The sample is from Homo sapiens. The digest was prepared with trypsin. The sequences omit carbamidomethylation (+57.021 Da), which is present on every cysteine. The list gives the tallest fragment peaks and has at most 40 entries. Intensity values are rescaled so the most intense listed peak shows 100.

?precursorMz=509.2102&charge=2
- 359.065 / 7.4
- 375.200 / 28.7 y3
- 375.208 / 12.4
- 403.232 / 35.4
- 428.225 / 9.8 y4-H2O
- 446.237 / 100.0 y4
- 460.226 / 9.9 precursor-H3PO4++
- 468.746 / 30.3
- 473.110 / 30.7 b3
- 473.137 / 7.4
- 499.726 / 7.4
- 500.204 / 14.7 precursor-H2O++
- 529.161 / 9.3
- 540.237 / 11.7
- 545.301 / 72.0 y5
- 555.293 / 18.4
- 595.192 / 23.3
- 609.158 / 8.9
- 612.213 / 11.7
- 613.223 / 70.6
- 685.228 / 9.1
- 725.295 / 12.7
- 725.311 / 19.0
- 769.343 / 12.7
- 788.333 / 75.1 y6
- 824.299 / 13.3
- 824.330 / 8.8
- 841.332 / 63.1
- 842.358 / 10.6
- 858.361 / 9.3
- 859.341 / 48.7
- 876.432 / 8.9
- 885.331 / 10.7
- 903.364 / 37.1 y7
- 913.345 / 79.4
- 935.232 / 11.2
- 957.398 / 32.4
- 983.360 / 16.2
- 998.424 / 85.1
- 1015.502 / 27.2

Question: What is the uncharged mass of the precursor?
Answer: With 1.00728 as the proton mass, (m/z − 1.00728) × 2 = 1016.406 Da.

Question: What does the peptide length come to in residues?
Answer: Number of residues: 8.

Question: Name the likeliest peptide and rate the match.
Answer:
#1 NDY[+79.9663]VAAER: 99%

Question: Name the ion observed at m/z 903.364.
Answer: Assignment for m/z 903.364: y7, i.e. the last 7 residues (DYVAAER), charge 1+.

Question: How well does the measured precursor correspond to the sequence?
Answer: The error is +9.2 ppm relative to the theoretical m/z of 509.2055.

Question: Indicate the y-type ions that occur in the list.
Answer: y3, y4, y5, y6 and y7.

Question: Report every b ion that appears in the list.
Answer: b3.